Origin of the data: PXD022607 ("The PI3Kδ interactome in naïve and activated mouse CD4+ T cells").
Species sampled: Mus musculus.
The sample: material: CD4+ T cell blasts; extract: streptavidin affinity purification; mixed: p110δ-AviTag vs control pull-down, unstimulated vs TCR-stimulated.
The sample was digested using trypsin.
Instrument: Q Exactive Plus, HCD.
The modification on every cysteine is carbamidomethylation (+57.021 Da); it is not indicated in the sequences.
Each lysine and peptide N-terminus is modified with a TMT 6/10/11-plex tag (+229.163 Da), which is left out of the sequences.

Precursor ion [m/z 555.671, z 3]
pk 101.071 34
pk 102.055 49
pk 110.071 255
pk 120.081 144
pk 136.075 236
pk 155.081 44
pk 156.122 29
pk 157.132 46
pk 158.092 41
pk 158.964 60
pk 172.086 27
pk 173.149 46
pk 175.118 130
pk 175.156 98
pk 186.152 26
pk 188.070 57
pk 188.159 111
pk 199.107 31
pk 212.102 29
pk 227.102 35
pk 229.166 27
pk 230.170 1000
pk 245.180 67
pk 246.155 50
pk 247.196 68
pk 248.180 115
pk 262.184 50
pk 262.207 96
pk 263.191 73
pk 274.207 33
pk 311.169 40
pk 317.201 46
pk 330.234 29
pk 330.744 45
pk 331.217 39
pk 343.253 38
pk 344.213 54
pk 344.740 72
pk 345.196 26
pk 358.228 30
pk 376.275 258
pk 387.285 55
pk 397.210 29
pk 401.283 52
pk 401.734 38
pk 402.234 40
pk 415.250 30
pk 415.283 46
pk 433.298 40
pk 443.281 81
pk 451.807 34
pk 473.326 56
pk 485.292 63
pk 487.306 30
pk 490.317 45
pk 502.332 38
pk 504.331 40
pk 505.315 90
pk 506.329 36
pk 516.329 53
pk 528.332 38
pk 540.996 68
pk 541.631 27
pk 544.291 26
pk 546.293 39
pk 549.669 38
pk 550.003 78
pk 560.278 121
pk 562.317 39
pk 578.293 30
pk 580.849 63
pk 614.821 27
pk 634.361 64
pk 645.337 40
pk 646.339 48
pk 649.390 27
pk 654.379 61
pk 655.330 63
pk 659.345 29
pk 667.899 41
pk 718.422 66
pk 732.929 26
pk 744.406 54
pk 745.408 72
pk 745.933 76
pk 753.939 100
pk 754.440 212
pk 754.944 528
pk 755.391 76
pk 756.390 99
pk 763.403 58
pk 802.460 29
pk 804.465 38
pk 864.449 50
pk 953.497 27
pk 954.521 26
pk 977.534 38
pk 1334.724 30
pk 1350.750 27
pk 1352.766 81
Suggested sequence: TKLTEEEK - near certain
Molecular formula: C65[13C]12H132N13[15N]3O23
Calculated mass: 1663.9965 Da
Bond coverage: 7 of 7
Protein's organism: Bos taurus
What each peak is:
whole tag 230.170
y1 376.275
y2 505.315
b2++ 344.740
y3 634.361
b6++ 580.849
y4 763.403
b5++ 516.329
b3++ 401.283
y5 864.449
E immonium 102.055
y7++ 667.899
b1 331.217
p-H2O+++ 549.669
y6 977.534
b4++ 451.807
y2-H2O 487.306